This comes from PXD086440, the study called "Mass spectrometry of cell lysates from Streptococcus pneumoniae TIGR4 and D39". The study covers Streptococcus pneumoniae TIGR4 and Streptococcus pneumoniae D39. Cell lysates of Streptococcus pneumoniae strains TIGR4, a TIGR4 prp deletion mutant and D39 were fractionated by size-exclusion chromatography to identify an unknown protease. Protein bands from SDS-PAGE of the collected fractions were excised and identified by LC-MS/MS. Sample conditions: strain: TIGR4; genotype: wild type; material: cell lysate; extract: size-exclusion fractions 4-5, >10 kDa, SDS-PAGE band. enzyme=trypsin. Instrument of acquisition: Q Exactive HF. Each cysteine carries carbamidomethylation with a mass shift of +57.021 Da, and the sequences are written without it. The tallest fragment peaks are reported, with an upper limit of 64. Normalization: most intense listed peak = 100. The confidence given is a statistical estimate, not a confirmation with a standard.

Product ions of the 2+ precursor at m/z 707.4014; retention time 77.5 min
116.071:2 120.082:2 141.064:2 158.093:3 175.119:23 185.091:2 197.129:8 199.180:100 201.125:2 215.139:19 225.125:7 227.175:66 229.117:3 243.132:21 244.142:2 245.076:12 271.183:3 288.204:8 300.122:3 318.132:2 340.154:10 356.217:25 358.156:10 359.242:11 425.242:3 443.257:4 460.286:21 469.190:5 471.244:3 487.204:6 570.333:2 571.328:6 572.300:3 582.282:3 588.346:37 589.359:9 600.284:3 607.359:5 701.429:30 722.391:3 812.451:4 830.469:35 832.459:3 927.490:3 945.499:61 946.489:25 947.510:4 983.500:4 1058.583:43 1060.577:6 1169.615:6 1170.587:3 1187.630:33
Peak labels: a2 = 199.180 | b2 = 227.175 | y8 = 945.499 | y9 = 1058.583 | y5 = 588.346 | y7 = 830.469 | y10 = 1187.630 | y6 = 701.429 | b3 = 356.217 | y1 = 175.119 | internal LE = 243.132 | y4 = 460.286 | internal LE-CO = 215.139 | internal DE = 245.076 | y3 = 359.242 | y2 = 288.204 | internal LE-H2O = 225.125 | y10-H2O = 1169.615 | internal ELDE = 487.204 | y4-NH3 = 443.257 | y8-H2O = 927.490 | y10-NH3 = 1170.587 | internal LELD = 471.244 | internal LD = 229.117 | y1-NH3 = 158.093 | y5-H2O = 570.333 | internal LD-CO = 201.125
Leading candidate: LLELDEIQTAIR
Estimated confidence: very high, 99%
Molecular formula: C62H108N16O21; Calculated mass: 1412.7875 Da; Explained intensity: 81%; Cleavages seen: 10 of 11; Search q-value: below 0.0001; Species: Streptococcus pneumoniae; Measured neutral mass: 1412.788 Da